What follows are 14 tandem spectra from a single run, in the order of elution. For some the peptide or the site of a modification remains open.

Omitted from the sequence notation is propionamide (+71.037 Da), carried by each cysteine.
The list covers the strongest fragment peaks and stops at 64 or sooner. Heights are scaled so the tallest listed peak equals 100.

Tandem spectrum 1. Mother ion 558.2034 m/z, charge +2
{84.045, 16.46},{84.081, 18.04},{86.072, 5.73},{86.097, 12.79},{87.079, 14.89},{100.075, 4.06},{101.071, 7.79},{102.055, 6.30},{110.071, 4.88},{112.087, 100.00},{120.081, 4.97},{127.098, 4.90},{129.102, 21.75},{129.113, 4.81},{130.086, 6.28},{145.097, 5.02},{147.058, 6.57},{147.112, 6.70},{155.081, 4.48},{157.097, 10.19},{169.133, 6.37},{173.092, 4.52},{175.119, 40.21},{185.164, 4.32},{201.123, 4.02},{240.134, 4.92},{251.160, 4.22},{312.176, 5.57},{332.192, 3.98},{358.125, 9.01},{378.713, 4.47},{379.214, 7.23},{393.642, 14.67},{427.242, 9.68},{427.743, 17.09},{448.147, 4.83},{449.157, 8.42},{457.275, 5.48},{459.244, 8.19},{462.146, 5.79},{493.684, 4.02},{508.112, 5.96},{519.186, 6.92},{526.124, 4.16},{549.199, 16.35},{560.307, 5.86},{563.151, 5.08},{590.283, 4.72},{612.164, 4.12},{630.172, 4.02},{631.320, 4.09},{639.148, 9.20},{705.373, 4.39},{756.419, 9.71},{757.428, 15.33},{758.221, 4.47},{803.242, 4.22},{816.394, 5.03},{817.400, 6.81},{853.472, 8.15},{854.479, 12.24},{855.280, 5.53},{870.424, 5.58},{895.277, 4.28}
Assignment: unassigned

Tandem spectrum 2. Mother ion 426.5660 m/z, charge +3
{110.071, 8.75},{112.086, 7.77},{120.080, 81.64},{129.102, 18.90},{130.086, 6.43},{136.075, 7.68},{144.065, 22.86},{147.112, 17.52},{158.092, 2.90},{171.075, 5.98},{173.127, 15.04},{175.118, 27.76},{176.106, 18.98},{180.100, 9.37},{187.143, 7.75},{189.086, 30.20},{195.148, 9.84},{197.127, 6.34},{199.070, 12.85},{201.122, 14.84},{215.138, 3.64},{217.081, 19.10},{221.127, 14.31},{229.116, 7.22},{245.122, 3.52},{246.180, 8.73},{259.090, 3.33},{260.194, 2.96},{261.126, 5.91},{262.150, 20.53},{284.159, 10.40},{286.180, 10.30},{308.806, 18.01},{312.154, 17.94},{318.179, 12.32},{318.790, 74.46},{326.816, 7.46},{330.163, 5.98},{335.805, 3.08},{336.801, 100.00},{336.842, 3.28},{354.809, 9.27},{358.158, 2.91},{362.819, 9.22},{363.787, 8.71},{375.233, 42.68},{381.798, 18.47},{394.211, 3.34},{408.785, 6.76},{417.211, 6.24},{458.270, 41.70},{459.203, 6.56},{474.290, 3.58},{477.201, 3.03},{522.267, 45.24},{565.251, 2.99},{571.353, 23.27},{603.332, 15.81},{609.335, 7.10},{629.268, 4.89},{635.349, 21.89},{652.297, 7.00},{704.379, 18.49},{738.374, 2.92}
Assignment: no reliable match

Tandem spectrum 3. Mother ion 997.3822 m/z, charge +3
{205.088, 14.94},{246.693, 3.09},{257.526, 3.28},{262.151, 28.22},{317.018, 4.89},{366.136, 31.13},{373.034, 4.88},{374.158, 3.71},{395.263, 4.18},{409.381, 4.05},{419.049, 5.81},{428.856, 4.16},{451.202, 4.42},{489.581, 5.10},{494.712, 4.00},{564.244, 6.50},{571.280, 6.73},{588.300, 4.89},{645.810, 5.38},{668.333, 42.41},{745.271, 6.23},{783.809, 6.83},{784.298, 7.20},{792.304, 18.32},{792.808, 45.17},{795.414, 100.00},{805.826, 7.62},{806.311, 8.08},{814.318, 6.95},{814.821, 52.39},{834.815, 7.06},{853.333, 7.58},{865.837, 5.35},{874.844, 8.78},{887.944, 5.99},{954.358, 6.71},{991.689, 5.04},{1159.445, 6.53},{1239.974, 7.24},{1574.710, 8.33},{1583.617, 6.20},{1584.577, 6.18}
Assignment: unidentified

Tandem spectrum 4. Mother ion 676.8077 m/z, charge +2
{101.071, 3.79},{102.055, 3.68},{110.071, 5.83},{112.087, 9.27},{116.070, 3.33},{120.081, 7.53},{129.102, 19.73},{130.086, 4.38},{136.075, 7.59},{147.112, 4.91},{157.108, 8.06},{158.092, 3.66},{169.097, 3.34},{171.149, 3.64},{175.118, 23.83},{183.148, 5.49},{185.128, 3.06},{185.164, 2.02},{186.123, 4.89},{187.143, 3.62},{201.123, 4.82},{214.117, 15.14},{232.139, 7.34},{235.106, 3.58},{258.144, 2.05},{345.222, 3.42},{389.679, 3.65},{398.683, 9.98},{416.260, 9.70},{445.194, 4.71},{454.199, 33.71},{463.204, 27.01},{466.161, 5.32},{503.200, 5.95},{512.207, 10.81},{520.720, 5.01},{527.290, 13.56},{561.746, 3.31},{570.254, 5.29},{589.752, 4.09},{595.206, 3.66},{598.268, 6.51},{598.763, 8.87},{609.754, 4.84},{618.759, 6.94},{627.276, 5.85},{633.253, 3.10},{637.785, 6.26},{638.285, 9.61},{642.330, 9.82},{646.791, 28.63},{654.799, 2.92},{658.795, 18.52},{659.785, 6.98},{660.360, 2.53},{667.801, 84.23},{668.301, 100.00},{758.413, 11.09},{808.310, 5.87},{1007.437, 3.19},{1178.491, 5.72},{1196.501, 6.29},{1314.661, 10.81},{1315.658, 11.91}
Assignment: no reliable match

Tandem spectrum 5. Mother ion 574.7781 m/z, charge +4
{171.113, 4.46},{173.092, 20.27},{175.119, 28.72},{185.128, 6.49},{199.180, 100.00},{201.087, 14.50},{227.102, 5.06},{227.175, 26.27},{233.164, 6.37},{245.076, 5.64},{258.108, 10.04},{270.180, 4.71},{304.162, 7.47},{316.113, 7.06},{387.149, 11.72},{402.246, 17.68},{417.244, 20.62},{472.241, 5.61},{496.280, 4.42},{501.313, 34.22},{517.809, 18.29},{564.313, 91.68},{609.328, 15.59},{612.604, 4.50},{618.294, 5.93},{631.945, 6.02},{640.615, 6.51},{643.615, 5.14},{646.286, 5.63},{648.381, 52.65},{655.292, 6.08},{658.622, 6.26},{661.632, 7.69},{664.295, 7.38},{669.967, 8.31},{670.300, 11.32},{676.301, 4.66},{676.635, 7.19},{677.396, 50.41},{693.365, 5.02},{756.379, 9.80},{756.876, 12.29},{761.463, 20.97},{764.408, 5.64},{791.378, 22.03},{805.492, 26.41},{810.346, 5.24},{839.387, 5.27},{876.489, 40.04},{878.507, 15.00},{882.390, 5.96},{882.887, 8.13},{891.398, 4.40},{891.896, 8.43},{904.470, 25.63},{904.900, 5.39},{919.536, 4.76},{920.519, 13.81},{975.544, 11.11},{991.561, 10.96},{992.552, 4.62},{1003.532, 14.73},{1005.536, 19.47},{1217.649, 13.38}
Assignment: no reliable match
Part of the spectrum fits: AAEDLFVNIR (2+, m/z 574.31): y1+ 175.119, b4+ 387.149, y3+ 402.246, y4+ 501.313, y5+ 648.381, y6+ 761.463, y7+ 876.489, y8+ 1005.536

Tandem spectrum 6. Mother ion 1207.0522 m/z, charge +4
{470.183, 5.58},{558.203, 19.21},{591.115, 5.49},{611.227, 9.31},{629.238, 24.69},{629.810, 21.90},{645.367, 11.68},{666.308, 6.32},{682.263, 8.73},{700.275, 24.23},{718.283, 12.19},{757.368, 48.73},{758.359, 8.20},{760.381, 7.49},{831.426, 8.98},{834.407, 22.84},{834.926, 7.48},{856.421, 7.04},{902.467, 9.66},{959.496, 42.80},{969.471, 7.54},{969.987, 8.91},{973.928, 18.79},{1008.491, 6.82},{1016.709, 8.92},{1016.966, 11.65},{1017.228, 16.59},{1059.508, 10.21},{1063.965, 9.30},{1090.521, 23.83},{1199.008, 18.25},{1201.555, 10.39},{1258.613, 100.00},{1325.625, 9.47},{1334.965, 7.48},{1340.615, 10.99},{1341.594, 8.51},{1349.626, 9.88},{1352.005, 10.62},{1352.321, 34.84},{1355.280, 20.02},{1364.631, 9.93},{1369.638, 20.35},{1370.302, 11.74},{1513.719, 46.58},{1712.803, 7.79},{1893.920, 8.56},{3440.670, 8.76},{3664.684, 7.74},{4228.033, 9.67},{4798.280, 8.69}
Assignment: no confident match

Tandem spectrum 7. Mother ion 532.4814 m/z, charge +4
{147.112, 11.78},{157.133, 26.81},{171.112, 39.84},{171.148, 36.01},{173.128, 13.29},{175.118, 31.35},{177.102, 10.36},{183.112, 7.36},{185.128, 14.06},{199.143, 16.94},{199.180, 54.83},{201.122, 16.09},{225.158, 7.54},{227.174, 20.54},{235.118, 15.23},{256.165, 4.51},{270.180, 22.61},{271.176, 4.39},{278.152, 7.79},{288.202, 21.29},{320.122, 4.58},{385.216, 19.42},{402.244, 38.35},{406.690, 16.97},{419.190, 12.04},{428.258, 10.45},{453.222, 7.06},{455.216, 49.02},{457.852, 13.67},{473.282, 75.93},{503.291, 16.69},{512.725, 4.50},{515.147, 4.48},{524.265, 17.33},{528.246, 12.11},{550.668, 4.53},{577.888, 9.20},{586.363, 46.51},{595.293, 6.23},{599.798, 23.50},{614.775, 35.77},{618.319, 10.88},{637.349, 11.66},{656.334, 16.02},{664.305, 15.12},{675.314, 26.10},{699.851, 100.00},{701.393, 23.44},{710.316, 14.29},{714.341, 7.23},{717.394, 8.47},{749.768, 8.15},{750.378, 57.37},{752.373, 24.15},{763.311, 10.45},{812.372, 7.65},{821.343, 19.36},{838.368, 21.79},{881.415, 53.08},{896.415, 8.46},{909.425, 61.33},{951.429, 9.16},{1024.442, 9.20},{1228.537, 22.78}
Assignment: none found

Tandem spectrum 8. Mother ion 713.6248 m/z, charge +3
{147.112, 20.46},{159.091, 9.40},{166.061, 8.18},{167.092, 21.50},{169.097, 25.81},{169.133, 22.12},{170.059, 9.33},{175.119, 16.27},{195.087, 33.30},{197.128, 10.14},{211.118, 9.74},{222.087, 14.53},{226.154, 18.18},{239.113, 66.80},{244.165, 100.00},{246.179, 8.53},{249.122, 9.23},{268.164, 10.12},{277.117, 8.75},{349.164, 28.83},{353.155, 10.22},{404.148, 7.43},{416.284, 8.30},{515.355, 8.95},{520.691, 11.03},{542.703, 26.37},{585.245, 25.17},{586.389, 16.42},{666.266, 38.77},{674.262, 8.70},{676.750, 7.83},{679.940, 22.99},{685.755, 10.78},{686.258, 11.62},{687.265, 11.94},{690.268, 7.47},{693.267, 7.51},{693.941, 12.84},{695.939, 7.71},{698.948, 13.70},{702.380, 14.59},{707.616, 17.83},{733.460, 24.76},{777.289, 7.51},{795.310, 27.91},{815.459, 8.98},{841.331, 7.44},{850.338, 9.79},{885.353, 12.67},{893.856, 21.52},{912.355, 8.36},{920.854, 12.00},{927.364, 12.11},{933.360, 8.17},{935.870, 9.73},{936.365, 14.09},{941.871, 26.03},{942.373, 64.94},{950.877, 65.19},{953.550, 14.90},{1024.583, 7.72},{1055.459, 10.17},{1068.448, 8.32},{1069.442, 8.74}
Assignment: none found

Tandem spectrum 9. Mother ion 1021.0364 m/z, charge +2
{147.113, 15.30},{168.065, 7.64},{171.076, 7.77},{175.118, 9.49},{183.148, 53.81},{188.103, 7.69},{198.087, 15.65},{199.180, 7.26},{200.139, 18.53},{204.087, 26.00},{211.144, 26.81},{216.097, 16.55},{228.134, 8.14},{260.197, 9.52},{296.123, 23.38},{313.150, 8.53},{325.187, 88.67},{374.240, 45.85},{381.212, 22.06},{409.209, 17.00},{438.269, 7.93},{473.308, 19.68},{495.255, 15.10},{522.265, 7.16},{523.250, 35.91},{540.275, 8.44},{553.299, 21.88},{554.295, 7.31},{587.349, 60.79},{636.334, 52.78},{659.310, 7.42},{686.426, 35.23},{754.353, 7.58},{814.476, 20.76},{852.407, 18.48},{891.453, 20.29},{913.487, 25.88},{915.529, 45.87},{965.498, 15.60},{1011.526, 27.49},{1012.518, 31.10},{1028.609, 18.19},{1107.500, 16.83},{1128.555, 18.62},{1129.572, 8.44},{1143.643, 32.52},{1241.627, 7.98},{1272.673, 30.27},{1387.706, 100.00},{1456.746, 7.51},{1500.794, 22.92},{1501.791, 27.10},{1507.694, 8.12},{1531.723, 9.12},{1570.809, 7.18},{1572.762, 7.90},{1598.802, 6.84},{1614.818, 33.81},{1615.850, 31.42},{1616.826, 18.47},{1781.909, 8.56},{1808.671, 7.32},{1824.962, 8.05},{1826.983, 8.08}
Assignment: not identified
Part of the spectrum fits: QSPINIDEDLTQVNVNLK (2+, m/z 1020.54): y1+ 147.113, b2+ 216.097, y2+ 260.197, b3+ 313.150, y3+ 374.240, y4+ 473.308, b5+ 540.275, y5+ 587.349, y7+ 814.476, y8+ 915.529, y9+ 1028.609, y10+ 1143.643, y11+ 1272.673, y12+ 1387.706, y13+ 1500.794, y16+ 1824.962

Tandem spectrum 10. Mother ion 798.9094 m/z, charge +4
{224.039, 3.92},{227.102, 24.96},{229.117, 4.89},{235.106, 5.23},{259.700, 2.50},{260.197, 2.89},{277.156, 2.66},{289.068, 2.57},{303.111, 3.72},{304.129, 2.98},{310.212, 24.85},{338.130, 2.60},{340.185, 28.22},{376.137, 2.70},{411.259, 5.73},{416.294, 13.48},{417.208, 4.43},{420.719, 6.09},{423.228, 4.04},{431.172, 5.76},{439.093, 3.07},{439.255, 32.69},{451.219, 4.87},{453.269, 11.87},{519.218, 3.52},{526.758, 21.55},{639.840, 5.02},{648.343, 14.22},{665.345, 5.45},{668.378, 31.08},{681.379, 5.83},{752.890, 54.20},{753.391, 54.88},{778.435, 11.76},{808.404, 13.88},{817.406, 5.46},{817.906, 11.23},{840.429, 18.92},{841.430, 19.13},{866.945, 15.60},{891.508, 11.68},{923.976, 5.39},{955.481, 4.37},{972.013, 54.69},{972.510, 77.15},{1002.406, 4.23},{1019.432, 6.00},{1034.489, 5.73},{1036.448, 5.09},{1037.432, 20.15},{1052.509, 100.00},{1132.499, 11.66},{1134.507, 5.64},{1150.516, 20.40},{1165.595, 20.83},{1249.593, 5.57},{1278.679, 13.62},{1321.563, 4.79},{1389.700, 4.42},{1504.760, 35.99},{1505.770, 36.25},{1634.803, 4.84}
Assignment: not identified

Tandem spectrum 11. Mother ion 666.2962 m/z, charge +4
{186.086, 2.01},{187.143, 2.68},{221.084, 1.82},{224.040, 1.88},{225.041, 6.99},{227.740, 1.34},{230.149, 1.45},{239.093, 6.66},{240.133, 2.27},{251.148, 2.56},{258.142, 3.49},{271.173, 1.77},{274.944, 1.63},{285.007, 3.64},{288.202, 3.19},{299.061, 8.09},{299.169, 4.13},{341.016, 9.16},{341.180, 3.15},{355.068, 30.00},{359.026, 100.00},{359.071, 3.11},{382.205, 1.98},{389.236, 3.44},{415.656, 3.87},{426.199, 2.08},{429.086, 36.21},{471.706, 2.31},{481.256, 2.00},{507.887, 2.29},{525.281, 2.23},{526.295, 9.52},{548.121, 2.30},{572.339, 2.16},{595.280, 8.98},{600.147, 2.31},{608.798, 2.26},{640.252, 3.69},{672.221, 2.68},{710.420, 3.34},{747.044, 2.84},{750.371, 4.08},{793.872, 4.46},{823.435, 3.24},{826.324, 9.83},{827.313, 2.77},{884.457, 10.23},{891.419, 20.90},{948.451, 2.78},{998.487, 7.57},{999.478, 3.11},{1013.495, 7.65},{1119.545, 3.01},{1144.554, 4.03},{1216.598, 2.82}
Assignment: KPDCDDWESGLNAM[+15.9949]ECALHLEK 0.50 / KPDCDDW[+15.9949]ESGLNAMECALHLEK 0.40
The fragments leave the site open.
Peak annotations, taking the likeliest candidate:
{186.086, 2.01} ?,{187.143, 2.68} ?,{221.084, 1.82} ?,{224.040, 1.88} ?,{225.041, 6.99} ?,{227.740, 1.34} ?,{230.149, 1.45} ?,{239.093, 6.66} ?,{240.133, 2.27} ?,{251.148, 2.56} ?,{258.142, 3.49} y2-H2O+,{271.173, 1.77} ?,{274.944, 1.63} ?,{285.007, 3.64} ?,{288.202, 3.19} ?,{299.061, 8.09} ?,{299.169, 4.13} ?,{341.016, 9.16} ?,{341.180, 3.15} b3+,{355.068, 30.00} ?,{359.026, 100.00} ?,{359.071, 3.11} ?,{382.205, 1.98} ?,{389.236, 3.44} y3+,{415.656, 3.87} ?,{426.199, 2.08} ?,{429.086, 36.21} ?,{471.706, 2.31} ?,{481.256, 2.00} ?,{507.887, 2.29} ?,{525.281, 2.23} ?,{526.295, 9.52} y4+,{548.121, 2.30} ?,{572.339, 2.16} ?,{595.280, 8.98} ?,{600.147, 2.31} ?,{608.798, 2.26} ?,{640.252, 3.69} ?,{672.221, 2.68} ?,{710.420, 3.34} y6+,{747.044, 2.84} ?,{750.371, 4.08} ?,{793.872, 4.46} ?,{823.435, 3.24} ?,{826.324, 9.83} ?,{827.313, 2.77} ?,{884.457, 10.23} y7+,{891.419, 20.90} ?,{948.451, 2.78} ?,{998.487, 7.57} ?,{999.478, 3.11} ?,{1013.495, 7.65} y8+,{1119.545, 3.01} ?,{1144.554, 4.03} ?,{1216.598, 2.82} ?

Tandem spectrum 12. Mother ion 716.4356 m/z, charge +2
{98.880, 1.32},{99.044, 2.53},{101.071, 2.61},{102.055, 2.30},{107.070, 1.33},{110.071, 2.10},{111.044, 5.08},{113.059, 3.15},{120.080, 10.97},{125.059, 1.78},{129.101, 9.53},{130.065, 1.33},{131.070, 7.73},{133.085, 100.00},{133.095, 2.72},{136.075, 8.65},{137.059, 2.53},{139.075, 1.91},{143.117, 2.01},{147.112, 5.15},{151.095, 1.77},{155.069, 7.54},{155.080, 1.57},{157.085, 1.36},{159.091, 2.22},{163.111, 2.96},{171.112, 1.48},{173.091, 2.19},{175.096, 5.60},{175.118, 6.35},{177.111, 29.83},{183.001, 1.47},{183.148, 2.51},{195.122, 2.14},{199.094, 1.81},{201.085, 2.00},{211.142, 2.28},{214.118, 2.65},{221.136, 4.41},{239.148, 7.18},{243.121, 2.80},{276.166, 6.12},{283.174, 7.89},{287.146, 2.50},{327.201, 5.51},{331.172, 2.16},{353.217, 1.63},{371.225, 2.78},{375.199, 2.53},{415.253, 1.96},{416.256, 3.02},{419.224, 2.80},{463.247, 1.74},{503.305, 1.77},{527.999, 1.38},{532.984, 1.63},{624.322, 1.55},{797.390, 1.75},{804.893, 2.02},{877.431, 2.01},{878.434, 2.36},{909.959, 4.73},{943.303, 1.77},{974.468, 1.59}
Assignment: unknown

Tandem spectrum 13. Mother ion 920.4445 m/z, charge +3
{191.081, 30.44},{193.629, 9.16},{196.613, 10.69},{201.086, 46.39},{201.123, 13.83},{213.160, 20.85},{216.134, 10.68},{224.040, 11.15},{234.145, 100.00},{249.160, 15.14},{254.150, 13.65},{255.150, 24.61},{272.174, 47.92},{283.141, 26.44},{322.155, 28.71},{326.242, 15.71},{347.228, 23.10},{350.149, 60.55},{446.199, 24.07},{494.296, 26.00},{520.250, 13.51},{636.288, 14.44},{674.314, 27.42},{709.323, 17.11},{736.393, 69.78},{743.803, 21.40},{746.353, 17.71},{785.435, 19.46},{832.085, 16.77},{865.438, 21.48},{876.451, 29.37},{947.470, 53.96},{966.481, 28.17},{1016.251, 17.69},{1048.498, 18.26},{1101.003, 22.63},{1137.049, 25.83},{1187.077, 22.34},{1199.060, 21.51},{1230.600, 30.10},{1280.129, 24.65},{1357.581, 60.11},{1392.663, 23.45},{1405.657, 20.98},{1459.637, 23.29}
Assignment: no peptide assigned

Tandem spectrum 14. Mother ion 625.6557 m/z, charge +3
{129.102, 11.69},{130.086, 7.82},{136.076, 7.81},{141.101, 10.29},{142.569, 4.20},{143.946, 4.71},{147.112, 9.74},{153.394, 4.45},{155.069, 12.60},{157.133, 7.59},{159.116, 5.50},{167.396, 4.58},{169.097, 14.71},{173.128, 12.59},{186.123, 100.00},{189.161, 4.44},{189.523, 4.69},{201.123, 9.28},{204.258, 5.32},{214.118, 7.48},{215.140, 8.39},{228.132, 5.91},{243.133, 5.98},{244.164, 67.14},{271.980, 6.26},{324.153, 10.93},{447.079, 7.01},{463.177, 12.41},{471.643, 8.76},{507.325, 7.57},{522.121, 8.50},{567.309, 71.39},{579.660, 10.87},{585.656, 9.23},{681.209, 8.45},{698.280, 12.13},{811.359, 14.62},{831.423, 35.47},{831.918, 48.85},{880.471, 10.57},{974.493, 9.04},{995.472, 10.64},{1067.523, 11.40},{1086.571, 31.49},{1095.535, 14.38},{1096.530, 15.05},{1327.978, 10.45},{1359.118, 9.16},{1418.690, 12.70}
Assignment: unidentified

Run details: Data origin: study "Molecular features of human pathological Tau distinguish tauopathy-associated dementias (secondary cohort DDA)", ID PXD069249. Source organism: Homo sapiens. Pathological Tau was isolated from post-mortem brain tissue of people with different tauopathies to find disease-specific molecular features. This subset compares progressive supranuclear palsy, corticobasal degeneration and Pick's disease in one brain region (Brodmann area 39). Conditions of this sample: material: brain tissue, Brodmann area 39; extract: sarkosyl-insoluble fraction; clinical group: Pick's disease. The proteins were cleaved with trypsin. Fragmentation was carried out by HCD, with Q Exactive HF as the instrument.